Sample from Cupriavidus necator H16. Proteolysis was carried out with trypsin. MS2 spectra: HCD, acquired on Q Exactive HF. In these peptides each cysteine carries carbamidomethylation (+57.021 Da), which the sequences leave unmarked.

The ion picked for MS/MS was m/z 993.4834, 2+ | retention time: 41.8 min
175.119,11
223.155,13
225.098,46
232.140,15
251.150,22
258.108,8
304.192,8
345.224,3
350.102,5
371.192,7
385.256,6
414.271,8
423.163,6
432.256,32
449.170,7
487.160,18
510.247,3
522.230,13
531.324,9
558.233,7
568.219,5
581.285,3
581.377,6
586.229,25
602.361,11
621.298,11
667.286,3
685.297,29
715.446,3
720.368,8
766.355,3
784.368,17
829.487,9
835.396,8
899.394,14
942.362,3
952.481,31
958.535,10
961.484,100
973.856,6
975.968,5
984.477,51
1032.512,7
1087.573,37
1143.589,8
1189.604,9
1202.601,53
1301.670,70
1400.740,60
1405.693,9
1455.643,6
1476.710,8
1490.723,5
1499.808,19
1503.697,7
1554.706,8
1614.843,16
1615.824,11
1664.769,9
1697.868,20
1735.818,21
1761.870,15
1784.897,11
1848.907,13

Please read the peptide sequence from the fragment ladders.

The 2+ precursor at m/z 993.4834 corresponds to a neutral mass of 1984.952 Da.

With water plus a proton (19.018) as the starting point, the y ladder from the C-terminus reads:
y1 175.119: +156.101 = R
y2 232.140: +57.021 = G
y3 345.224: +113.084 = L/I
y4 432.256: +87.032 = S
y5 531.324: +99.068 = V
y6 602.361: +71.037 = A
y7 715.446: +113.085 = L/I
y8 829.487: +114.041 = N
y9 958.535: +129.048 = E
y10 1087.573: +129.038 = E
y11 1202.601: +115.028 = D
y12 1301.670: +99.069 = V
y13 1400.740: +99.070 = V
y14 1499.808: +99.068 = V
y15 1614.843: +115.035 = D
y16 1761.870: +147.027 = M(+15.99)
y17 1848.907: +87.037 = S
From the last y ion up to MH+: 137.05 = H

From a start of one proton (1.007), the b ions read from the N-terminal end:
b2 225.098: +224.091 = a gap, perhaps H + S
b4 487.160: +262.062 = a gap, perhaps D + M(+15.99), or M + M
b5 586.229: +99.069 = V
b6 685.297: +99.068 = V
b7 784.368: +99.071 = V
b8 899.394: +115.026 = D
b? 1455.643: +556.249 = residues left unassigned
b? 1554.706: +99.063 = V

Matched peptide: HSM(+15.99)DVVVDEENLAVSIGR. Calculated mass: 1984.952 Da. The mass differences alone cannot distinguish L from I.

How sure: very high, 99%
Explained peaks:
mz,ion
961.484,parent-CH4SO²⁺
1301.670,y12
1400.740,y13
1202.601,y11
984.477,parent-H2O²⁺
225.098,b2
1087.573,y10
432.256,y4
685.297,b6
586.229,b5
1697.868,y16-CH4SO
1499.808,y14
487.160,b4
784.368,b7
1614.843,y15
1761.870,y16
232.140,y2
899.394,b8
1848.907,y17
522.230,b5-CH4SO
621.298,b6-CH4SO
602.361,y6
175.119,y1
1784.897,y17-CH4SO
958.535,y9
531.324,y5
829.487,y8
720.368,b7-CH4SO
835.396,b8-CH4SO
1554.706,b14
449.170,int. SM(+15.99)DV
558.233,a5
423.163,b4-CH4SO
1455.643,b13
568.219,b5-H2O
350.102,int. SM(+15.99)D
766.355,b7-H2O
715.446,y7
345.224,y3
667.286,b6-H2O